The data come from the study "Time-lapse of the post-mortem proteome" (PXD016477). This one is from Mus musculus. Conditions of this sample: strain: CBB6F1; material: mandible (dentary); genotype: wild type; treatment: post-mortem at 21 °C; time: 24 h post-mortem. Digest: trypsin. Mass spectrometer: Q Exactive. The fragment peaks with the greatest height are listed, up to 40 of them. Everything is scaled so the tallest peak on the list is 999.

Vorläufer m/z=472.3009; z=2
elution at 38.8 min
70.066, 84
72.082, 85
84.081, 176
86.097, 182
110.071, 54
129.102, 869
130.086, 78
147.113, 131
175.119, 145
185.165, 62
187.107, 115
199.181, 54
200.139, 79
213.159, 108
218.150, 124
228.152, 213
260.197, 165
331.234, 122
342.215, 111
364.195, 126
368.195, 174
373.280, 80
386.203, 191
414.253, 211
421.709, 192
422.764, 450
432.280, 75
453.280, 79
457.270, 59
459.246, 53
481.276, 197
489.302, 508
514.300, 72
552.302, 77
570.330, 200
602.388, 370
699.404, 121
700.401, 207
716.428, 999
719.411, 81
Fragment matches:
m/z 716.43: y_7
m/z 129.10: y_1-H2O
m/z 489.30: y_5
m/z 422.76: y_8++
m/z 602.39: y_6
m/z 228.15: b_4++
m/z 414.25: y_8-NH3++
m/z 386.20: internal-NLGT
m/z 86.10: L/I immonium
m/z 84.08: K-NH3 immonium
m/z 147.11: y_1
m/z 218.15: y_2
m/z 331.23: y_3
m/z 699.40: y_7-NH3
m/z 342.22: b_3
m/z 72.08: V immonium
m/z 200.14: y_2-H2O
m/z 130.09: y_1-NH3
m/z 432.28: y_4
Possible sequences:
1) VKNLGTIAK (near certain)
Calculated mass: 942.5862 Da
Matched intensity: 68%
Cleavages seen: 8 of 8
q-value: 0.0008
Source protein: Endoplasmin (Hsp90b1, P08113)
Residues: 160-168
Observed mass: 942.587 Da
Peptide ends: one end was not made by the enzyme